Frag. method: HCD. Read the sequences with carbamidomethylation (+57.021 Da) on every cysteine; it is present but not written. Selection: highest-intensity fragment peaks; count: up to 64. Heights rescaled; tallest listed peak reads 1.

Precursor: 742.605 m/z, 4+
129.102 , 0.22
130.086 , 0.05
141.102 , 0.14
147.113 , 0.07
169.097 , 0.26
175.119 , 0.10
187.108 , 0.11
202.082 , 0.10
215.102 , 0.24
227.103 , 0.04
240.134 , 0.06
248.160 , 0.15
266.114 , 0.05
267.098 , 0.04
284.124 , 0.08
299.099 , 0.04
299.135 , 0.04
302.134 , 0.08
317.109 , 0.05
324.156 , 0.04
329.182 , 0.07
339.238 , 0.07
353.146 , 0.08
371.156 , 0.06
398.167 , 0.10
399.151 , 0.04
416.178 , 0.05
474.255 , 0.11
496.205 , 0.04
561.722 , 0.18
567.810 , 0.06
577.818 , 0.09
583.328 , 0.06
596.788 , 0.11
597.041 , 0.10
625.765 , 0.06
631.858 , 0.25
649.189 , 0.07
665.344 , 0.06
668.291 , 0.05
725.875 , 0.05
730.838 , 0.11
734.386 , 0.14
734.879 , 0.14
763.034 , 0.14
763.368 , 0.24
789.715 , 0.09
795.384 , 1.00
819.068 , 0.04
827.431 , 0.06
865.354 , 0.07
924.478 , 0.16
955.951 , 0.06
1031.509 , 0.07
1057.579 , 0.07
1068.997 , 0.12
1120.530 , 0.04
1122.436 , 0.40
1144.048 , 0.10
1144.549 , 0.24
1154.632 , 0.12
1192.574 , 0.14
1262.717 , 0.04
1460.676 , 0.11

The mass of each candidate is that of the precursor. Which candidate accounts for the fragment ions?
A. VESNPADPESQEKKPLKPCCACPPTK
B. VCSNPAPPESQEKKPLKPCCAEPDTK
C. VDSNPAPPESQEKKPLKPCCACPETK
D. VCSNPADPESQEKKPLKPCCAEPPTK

VDSNPAPPESQEKKPLKPCCACPETK, listed as C.

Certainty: high
Peak identities:
147.11 → y_1 +K
248.16 → y_2 +T
474.26 → y_4 +PE
865.35 → y_7 +CAC
1122.44 → y_9 +PC
561.72 → y_9++
625.77 → y_10++ +K
1460.68 → y_12 +PL
730.84 → y_12++
1144.05 → y_19++
763.03 → y_19+++
1192.57 → y_20++ +P
795.38 → y_20+++
819.07 → y_21+++ +A
215.10 → b_2 +VD
302.13 → b_3 +S
416.18 → b_4 +N
129.10 → y_1-H2O
130.09 → y_1-NH3
284.12 → b_3-H2O
398.17 → b_4-H2O
399.15 → b_4-NH3
496.21 → b_5-NH3
187.11 → a_2
141.10 → internal-PA-CO
169.10 → internal-PA
202.08 → internal-SN
227.10 → internal-PE
299.10 → internal-DSN-H2O
299.14 → internal-SNP
317.11 → internal-DSN
324.16 → internal-PPE
339.24 → internal-KPL
649.19 → internal-PCCAC
668.29 → internal-PPESQE
763.37 → y_19+++ 13C
1144.55 → y_19++ 13C